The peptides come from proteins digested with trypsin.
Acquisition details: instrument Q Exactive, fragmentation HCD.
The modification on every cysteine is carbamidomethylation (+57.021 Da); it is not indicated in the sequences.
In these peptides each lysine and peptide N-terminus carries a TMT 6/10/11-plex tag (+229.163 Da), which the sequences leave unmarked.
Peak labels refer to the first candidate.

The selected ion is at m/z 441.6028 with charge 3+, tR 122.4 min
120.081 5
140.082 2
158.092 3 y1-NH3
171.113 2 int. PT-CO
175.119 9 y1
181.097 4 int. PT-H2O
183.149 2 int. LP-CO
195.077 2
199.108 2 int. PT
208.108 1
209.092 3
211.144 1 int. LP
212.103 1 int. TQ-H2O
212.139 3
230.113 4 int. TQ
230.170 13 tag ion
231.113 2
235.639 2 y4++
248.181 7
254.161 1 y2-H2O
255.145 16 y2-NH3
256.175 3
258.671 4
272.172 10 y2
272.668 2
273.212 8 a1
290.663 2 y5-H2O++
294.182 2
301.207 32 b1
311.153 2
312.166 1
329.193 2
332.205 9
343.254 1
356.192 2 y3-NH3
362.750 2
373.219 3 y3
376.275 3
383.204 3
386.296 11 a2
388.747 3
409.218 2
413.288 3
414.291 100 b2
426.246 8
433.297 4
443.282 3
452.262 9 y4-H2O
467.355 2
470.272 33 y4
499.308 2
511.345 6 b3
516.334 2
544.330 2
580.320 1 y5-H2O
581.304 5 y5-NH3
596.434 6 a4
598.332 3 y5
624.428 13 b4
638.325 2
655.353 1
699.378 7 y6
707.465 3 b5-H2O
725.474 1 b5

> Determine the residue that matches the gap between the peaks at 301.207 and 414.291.
Taking the difference yields 113.084, in agreement with leucine or isoleucine (L/I), residue mass 113.084.

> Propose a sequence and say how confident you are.
ALPITQPTPR - 99%

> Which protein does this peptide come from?
Specifically androgen-regulated gene protein (SARG, Q9BW04), residues 85 to 94.

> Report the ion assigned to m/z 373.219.
Peak m/z 373.219 -> y3: the last 3 residues (TPR), charge 1+.

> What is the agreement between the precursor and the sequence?
We calculate m/z 441.6046, so the error is -4.2 ppm.